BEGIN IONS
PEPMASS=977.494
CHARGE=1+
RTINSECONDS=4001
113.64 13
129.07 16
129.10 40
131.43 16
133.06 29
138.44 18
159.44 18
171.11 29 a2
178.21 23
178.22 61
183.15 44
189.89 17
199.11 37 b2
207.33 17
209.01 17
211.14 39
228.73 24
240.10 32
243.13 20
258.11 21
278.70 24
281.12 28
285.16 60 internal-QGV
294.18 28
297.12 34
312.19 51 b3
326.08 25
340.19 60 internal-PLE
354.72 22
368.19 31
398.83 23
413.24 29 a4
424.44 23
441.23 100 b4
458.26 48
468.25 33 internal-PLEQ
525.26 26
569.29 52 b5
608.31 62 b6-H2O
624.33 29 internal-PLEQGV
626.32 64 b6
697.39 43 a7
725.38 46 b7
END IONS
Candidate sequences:
- TPLEQGVSF	0.99
PTMs: none | Chemical formula: C44H68N10O15 | Share of listed intensity explained: 47% | Bonds covered: 6 of 8 | From protein: SR-related and CTD-associated factor 8 (SCAF8, Q9UPN6) | Location: 251-259 | Species: Homo sapiens | Order not shown by the fragments: T1-P2, S8-F9

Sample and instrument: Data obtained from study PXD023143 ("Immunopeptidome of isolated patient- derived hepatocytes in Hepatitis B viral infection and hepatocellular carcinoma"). The sample analysed here came from Homo sapiens. Sample details: extract: HLA-I bound peptides (immunoprecipitation). No protease was added before measurement. MS2 spectra: HCD, acquired on Orbitrap Fusion Lumos.